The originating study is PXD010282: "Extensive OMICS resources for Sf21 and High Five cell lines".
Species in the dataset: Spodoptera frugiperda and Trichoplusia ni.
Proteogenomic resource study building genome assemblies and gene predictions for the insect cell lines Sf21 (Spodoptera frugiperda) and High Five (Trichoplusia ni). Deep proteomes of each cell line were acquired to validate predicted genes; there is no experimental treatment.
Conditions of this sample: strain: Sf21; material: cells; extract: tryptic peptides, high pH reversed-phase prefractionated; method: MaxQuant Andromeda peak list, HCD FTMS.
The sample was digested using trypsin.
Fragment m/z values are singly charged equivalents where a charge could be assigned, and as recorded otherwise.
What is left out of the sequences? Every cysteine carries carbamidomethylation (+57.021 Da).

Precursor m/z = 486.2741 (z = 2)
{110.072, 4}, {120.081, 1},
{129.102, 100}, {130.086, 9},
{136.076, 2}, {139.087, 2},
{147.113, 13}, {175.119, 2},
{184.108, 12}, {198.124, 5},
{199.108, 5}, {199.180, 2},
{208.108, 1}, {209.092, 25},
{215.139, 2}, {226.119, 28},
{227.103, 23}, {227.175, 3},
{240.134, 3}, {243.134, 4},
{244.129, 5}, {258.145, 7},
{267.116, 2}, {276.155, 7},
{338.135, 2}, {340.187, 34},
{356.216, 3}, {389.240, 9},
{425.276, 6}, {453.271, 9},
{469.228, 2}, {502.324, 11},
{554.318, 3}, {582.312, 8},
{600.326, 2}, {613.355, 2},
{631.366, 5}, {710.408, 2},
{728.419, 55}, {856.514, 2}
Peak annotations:
147.11  y1
276.16  y2
389.24  y3
502.32  y4
631.37  y5
728.42  y6
856.51  y7
244.13  b2
129.10  y1-H2O
130.09  y1-NH3
258.15  y2-H2O
613.36  y5-H2O
710.41  y6-H2O
226.12  b2-H2O
227.10  b2-NH3
340.19  b6-NH3 2+
199.18  int. LL-CO
215.14  int. EL-CO
227.18  int. LL
243.13  int. EL
356.22  int. ELL
453.27  int. PELL
582.31  int. PELLE
Proposed peptide: DKPELLEK
Confidence: firm
Mods: none; Elemental formula: C43H74N10O15; Calculated mass: 970.5335 Da; Precursor error: +0.1 ppm; Bond coverage: 7 of 7; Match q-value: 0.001; Observed mass: 970.534 Da; Residues whose order the peaks leave open: none